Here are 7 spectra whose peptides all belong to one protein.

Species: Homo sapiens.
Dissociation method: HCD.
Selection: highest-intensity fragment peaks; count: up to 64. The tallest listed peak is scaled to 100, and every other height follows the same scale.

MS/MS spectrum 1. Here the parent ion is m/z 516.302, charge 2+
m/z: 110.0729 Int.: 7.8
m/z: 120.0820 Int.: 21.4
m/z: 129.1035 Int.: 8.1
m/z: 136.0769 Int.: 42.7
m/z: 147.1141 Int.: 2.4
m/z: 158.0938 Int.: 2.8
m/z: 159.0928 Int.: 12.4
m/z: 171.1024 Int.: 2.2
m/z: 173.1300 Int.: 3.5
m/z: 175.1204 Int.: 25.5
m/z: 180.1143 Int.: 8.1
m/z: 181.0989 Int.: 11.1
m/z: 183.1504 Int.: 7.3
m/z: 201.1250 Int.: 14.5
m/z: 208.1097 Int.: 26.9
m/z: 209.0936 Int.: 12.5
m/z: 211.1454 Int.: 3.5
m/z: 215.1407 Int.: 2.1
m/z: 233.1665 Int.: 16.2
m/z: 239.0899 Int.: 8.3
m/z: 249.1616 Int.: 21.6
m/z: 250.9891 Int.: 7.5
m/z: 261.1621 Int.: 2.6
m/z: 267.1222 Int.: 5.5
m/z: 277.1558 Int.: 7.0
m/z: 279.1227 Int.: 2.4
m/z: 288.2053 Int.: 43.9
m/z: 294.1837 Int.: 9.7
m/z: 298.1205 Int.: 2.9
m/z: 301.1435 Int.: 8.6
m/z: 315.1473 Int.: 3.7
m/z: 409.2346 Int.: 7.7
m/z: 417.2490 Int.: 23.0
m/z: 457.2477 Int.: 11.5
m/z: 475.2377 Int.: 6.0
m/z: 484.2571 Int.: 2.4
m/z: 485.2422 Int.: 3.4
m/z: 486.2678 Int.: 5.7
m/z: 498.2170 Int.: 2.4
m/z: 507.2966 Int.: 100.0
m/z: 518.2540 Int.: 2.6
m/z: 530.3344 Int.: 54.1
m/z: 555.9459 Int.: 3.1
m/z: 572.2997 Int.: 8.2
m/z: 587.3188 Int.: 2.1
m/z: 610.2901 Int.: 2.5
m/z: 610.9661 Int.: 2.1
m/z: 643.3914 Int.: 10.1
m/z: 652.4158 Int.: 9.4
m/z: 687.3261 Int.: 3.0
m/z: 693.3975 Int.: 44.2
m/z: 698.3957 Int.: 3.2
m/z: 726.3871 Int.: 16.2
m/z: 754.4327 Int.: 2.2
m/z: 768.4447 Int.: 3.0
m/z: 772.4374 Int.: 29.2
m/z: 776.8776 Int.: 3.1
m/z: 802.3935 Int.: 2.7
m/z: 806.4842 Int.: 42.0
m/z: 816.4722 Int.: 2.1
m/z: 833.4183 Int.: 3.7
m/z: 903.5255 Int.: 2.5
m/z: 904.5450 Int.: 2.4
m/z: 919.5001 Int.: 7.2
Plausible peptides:
1) QPLYLEIR | 99%
Labelled peaks: y(1) = 175.1204 | y(2) = 288.2053 | y(3) = 417.2490 | y(4) = 530.3344 | y(5) = 693.3975 | y(6) = 806.4842 | y(1)-17 = 158.0938 | b(2)-18 = 208.1097 | b(2)-17 = 209.0936 | b(4)-18 = 484.2571 | b(4)-17 = 485.2422 | b(6)-18 = 726.3871 | parent-18^2 = 507.2966 | int(PL-28) = 183.1504 | int(PL) = 211.1454 | int(LY-28) = 249.1616 | int(LY) = 277.1558 | Imm-Y = 136.0769

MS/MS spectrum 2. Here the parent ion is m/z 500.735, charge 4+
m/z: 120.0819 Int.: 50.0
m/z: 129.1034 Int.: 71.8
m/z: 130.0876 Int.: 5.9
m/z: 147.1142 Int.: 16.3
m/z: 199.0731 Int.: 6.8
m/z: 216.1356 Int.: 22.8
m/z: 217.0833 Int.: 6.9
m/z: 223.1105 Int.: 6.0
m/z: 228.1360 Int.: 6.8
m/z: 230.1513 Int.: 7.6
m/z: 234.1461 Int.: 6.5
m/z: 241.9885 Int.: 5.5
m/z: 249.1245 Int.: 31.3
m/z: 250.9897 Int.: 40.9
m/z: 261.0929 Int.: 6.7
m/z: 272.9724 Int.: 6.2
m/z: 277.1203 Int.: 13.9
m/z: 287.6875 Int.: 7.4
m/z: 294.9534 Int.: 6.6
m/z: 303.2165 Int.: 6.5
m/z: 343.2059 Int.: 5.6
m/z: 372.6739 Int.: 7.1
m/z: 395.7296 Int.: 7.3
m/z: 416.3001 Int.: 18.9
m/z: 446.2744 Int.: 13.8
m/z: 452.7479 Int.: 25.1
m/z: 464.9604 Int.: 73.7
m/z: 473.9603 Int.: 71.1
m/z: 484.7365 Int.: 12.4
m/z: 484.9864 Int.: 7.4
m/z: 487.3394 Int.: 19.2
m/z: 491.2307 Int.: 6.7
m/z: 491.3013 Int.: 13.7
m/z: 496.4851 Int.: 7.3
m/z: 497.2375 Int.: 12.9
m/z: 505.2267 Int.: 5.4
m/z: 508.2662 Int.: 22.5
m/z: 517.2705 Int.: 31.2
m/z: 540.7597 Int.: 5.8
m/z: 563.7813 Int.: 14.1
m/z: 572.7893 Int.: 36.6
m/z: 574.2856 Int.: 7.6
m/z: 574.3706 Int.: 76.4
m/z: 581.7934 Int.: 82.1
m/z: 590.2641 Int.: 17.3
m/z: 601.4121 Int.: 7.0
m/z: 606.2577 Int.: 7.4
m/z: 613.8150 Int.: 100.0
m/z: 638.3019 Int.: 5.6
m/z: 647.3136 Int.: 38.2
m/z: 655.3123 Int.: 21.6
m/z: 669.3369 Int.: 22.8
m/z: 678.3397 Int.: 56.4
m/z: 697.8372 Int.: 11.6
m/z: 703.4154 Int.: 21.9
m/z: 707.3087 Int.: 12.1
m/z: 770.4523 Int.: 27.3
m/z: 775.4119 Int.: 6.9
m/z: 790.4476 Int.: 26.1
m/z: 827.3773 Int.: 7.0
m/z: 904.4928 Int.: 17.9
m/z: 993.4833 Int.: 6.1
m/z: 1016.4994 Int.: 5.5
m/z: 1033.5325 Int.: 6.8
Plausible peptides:
1) SKM(ox)QDTMEENSESALRK | 98%
Labelled peaks: y(1) = 147.1142 | y(2) = 303.2165 | y(3) = 416.3001 | y(4) = 487.3394 | y(5) = 574.3706 | y(5)^2 = 287.6875 | y(6) = 703.4154 | y(7) = 790.4476 | y(7)^2 = 395.7296 | y(8) = 904.4928 | y(8)^2 = 452.7479 | y(9) = 1033.5325 | y(9)^2 = 517.2705 | y(10)^2 = 581.7934 | y(11)^2 = 647.3136 | y(12)^2 = 697.8372 | y(16)^3 = 638.3019 | b(2) = 216.1356 | b(4) = 491.2307 | b(5) = 606.2577 | b(6) = 707.3087 | y(1)-18 = 129.1034 | y(1)-17 = 130.0876 | y(6)-18^2 = 343.2059 | y(9)-17 = 1016.4994 | y(9)-18^2 = 508.2662 | y(10)-18^2 = 572.7893 | parent-64^4 = 484.7365 | int(DT-18) = 199.0731 | int(DT) = 217.0833 | int(ME) = 261.0929 | parent-64^4 isotope = 484.9864

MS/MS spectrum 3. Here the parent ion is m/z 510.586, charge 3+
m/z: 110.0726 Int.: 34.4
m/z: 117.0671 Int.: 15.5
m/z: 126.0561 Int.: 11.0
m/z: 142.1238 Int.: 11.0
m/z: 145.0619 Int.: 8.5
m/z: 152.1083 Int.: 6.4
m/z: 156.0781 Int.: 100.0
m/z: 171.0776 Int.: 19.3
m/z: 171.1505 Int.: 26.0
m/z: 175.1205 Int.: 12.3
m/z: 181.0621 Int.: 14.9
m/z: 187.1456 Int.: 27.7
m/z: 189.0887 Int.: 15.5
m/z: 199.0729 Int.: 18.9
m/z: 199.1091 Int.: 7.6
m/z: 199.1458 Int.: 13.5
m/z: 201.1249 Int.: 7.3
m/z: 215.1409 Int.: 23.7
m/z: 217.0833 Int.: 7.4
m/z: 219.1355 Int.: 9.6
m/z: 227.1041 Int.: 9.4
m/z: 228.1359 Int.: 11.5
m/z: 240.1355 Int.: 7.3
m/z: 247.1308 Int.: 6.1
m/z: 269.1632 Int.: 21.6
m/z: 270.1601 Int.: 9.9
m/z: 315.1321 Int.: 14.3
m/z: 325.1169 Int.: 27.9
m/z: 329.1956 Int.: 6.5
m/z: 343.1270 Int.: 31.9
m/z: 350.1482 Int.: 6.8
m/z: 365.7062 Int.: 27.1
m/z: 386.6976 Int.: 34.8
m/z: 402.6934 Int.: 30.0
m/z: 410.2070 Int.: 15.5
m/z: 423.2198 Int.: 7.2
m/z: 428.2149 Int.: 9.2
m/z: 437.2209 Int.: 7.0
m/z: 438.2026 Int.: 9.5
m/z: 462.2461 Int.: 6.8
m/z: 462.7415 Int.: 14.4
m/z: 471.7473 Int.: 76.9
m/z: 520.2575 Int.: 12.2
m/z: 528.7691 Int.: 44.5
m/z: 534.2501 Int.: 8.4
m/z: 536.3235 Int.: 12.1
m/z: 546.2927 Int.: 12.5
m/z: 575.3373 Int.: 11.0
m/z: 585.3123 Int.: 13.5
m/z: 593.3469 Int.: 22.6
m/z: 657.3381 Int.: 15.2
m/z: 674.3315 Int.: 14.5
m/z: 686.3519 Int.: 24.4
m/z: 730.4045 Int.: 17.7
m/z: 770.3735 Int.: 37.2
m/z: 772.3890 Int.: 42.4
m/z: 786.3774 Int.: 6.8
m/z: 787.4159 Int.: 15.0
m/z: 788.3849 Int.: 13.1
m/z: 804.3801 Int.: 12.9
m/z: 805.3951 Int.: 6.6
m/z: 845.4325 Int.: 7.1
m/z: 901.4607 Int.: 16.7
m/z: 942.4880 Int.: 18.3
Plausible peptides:
1) ESGSLNPDHGPAVIH | 99%
Labelled peaks: y(1) = 156.0781 | y(2) = 269.1632 | y(5) = 536.3235 | y(6) = 593.3469 | y(7) = 730.4045 | y(7)^2 = 365.7062 | y(8) = 845.4325 | y(8)^2 = 423.2198 | y(9) = 942.4880 | y(9)^2 = 471.7473 | y(10)^2 = 528.7691 | y(11)^2 = 585.3123 | y(13)^2 = 657.3381 | b(2) = 217.0833 | y(9)-18^2 = 462.7415 | y(10)-17^2 = 520.2575 | b(2)-18 = 199.0729 | b(4)-18 = 343.1270 | a(2) = 189.0887 | int(SG-28) = 117.0671 | int(SG) = 145.0619 | int(SL) = 201.1249 | int(LN) = 228.1359 | int(PDH) = 350.1482 | Imm-H = 110.0726

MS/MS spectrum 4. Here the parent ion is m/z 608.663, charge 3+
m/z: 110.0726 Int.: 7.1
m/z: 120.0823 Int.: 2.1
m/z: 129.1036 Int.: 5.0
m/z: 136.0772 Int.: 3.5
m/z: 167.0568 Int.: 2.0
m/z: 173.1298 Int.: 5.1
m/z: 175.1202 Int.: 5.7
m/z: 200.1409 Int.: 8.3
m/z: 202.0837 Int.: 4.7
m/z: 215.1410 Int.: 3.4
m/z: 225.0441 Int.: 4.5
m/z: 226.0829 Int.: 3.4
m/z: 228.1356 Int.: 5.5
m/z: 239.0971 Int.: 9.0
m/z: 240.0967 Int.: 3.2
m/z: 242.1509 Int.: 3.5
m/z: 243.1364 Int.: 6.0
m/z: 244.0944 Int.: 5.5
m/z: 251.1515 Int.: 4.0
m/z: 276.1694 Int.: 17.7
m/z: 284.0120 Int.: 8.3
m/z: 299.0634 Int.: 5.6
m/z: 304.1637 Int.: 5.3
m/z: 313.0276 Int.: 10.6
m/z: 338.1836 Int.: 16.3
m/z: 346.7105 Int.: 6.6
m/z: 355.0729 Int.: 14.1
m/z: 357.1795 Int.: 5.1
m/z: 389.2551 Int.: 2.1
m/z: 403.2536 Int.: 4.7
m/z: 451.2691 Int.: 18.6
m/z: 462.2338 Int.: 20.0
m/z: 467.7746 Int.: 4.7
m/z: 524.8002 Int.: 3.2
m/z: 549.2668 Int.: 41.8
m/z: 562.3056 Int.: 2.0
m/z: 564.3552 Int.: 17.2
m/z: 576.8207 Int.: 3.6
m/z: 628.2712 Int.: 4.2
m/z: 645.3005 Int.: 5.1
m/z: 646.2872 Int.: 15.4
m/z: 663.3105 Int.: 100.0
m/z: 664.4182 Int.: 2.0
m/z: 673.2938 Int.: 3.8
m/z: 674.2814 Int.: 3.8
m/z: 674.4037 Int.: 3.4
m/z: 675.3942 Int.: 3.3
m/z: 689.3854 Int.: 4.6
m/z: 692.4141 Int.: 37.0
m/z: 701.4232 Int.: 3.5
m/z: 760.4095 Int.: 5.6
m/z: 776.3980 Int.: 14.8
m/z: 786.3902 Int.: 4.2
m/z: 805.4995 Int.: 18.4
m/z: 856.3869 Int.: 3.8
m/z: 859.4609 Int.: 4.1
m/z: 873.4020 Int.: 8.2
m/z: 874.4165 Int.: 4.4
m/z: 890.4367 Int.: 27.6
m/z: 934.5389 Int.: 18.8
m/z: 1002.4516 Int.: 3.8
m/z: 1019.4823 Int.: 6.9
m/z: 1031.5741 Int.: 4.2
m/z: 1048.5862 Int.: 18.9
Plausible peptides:
1) TVHLLQLENINSGETR | 99%
Labelled peaks: y(1) = 175.1202 | y(2) = 276.1694 | y(4) = 462.2338 | y(5) = 549.2668 | y(6) = 663.3105 | y(7) = 776.3980 | y(8) = 890.4367 | y(9) = 1019.4823 | b(3) = 338.1836 | b(4) = 451.2691 | b(5) = 564.3552 | b(6) = 692.4141 | b(6)^2 = 346.7105 | b(7) = 805.4995 | b(7)^2 = 403.2536 | b(8) = 934.5389 | b(8)^2 = 467.7746 | b(9) = 1048.5862 | b(9)^2 = 524.8002 | y(6)-18 = 645.3005 | y(6)-17 = 646.2872 | y(9)-17 = 1002.4516 | b(6)-18 = 674.4037 | b(6)-17 = 675.3942 | a(2) = 173.1298 | a(6) = 664.4182 | int(NI-28) = 200.1409 | int(NS) = 202.0837 | int(LE-28) = 215.1410 | int(EN-18) = 226.0829 | int(NI) = 228.1356 | int(LQ) = 242.1509 | int(LE) = 243.1364 | int(EN) = 244.0944 | int(HL) = 251.1515 | int(LEN) = 357.1795 | Imm-H = 110.0726

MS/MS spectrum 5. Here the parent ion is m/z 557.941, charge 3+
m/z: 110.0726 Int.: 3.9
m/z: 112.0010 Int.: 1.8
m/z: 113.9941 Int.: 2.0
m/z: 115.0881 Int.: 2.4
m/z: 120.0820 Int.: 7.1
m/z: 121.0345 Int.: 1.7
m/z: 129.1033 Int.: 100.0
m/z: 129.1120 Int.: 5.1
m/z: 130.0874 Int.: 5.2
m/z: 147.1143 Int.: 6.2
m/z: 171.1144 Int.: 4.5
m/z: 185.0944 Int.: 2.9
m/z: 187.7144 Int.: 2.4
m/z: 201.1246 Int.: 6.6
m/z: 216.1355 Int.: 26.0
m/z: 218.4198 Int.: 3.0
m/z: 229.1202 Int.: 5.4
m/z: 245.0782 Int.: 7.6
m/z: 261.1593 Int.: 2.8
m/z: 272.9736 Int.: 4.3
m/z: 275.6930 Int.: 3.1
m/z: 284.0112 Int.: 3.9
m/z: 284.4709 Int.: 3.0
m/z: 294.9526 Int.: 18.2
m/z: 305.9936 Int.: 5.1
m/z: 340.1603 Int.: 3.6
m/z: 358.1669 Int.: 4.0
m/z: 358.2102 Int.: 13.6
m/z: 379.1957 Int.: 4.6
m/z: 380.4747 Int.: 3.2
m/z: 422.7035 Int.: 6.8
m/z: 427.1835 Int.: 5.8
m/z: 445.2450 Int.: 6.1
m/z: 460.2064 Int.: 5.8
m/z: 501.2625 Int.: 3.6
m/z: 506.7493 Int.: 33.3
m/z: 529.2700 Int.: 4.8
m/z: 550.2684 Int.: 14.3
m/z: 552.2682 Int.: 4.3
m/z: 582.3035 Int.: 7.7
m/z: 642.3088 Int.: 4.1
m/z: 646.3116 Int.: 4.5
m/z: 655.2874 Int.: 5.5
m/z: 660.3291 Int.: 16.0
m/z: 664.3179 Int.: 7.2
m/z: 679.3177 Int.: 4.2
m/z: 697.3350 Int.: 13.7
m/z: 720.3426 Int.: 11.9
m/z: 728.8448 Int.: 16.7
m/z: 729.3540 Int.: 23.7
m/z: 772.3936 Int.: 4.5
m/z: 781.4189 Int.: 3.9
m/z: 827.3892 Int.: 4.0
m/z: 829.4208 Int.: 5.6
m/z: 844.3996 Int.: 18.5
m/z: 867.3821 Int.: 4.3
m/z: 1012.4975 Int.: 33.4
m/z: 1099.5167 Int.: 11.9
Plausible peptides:
1) SKEDLSPAFDHSPNK | 99%
Labelled peaks: y(1) = 147.1143 | y(2) = 261.1593 | y(3) = 358.2102 | y(4) = 445.2450 | y(5) = 582.3035 | y(6) = 697.3350 | y(7) = 844.3996 | y(7)^2 = 422.7035 | y(9) = 1012.4975 | y(9)^2 = 506.7493 | y(10) = 1099.5167 | y(10)^2 = 550.2684 | y(12)^2 = 664.3179 | y(13)^2 = 728.8448 | b(2) = 216.1355 | b(4) = 460.2064 | b(6) = 660.3291 | b(7)^2 = 379.1957 | y(1)-18 = 129.1033 | y(1)-17 = 130.0874 | y(6)-18 = 679.3177 | y(6)-18^2 = 340.1603 | y(7)-17 = 827.3892 | y(13)-17^2 = 720.3426 | b(6)-18 = 642.3088 | parent-17^3 = 552.2682 | int(SP) = 185.0944 | int(LS) = 201.1246 | int(DL) = 229.1202 | int(ED) = 245.0782 | int(PAFDHS) = 655.2874 | Imm-H = 110.0726 | Imm-F = 120.0820

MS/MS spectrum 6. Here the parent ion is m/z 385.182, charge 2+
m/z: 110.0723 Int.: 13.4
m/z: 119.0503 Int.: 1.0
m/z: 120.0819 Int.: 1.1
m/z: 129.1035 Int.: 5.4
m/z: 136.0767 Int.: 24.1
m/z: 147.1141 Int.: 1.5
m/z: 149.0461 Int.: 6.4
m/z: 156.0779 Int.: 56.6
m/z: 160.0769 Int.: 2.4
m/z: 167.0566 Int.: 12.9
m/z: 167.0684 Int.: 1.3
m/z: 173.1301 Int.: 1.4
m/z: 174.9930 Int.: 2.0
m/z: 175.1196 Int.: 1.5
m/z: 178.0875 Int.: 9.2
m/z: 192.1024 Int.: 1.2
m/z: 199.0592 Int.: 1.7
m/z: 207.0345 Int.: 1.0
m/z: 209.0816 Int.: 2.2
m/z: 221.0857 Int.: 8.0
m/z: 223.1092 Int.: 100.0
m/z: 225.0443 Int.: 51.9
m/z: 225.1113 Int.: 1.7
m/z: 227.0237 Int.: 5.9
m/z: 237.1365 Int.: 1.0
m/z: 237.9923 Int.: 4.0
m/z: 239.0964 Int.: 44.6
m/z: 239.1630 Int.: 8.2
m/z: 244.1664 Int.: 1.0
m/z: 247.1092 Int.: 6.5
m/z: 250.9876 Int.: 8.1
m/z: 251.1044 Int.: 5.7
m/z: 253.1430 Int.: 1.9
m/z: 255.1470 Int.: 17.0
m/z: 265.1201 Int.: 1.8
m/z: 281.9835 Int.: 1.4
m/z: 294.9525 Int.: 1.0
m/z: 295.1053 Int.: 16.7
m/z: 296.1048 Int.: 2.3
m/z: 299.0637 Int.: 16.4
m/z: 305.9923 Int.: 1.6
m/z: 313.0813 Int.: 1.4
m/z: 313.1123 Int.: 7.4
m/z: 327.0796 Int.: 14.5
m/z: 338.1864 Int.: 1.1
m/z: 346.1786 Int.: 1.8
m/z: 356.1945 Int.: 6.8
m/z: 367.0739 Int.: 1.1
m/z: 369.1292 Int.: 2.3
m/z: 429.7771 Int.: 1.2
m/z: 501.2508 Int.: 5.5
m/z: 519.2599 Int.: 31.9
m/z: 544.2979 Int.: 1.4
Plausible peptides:
1) SYYTVH | 85%
Labelled peaks: y(1) = 156.0779 | y(2) = 255.1470 | y(3) = 356.1945 | y(4) = 519.2599 | b(2) = 251.1044 | y(2)-18 = 237.1365 | y(3)-18 = 338.1864 | y(4)-18 = 501.2508 | a(2) = 223.1092 | int(YT-18) = 247.1092 | int(YT) = 265.1201 | Imm-H = 110.0723 | Imm-Y = 136.0767

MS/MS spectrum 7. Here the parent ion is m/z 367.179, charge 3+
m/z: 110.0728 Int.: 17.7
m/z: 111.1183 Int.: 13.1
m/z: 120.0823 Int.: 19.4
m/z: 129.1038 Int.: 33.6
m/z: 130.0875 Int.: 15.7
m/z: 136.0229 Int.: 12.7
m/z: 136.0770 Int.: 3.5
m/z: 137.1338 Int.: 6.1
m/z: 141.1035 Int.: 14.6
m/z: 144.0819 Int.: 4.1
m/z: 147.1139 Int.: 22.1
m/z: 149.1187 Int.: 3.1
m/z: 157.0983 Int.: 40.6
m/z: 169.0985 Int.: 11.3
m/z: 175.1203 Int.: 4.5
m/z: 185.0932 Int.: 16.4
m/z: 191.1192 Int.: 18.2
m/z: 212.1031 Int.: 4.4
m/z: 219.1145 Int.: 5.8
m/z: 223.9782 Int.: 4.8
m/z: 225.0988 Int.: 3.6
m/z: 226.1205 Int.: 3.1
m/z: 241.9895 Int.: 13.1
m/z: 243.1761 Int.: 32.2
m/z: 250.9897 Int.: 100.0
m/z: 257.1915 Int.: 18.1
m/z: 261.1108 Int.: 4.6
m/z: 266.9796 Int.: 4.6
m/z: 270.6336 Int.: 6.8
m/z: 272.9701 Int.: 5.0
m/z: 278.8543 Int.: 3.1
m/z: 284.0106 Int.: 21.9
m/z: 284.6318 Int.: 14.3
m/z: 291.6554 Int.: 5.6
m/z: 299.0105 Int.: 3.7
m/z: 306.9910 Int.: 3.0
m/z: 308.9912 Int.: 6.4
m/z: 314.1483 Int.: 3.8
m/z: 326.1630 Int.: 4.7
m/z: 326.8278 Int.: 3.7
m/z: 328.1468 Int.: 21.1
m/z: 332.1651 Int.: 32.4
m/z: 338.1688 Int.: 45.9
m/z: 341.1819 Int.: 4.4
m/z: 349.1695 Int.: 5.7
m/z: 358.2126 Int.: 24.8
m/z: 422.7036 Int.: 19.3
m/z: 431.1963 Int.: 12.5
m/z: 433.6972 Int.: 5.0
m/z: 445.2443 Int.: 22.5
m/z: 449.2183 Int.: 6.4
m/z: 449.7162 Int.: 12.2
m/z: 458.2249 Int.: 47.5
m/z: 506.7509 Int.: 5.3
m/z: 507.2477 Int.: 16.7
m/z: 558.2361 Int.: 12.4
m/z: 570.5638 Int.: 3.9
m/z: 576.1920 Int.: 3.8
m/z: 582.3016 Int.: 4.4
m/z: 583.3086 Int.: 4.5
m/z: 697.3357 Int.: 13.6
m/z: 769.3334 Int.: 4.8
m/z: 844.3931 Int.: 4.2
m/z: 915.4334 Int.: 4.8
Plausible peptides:
1) SPAFDHSPNK | 99%
Labelled peaks: y(1) = 147.1139 | y(3) = 358.2126 | y(4) = 445.2443 | y(5) = 582.3016 | y(5)^2 = 291.6554 | y(6) = 697.3357 | y(6)^2 = 349.1695 | y(7) = 844.3931 | y(7)^2 = 422.7036 | y(8) = 915.4334 | y(8)^2 = 458.2249 | y(9)^2 = 506.7509 | y(9)^3 = 338.1688 | b(2) = 185.0932 | b(6)^2 = 328.1468 | y(1)-18 = 129.1038 | y(1)-17 = 130.0875 | y(3)-17 = 341.1819 | y(8)-18^2 = 449.2183 | y(8)-17^2 = 449.7162 | a(2) = 157.0983 | int(PAFD) = 431.1963 | Imm-H = 110.0728 | Imm-F = 120.0823

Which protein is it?
Tyrosine-protein phosphatase non-receptor type 2 (PTPN2, P17706).

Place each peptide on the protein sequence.
QPLYLEIR (19-26), SYYTVH (152-157), TVHLLQLENINSGETR (155-170), ESGSLNPDHGPAVIH (201-215), SKEDLSPAFDHSPNK (293-307), SPAFDHSPNK (298-307), SKMQDTMEENSESALRK (335-351).

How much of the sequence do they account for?
The peptides include 74 of the 415 residues of the protein (18%).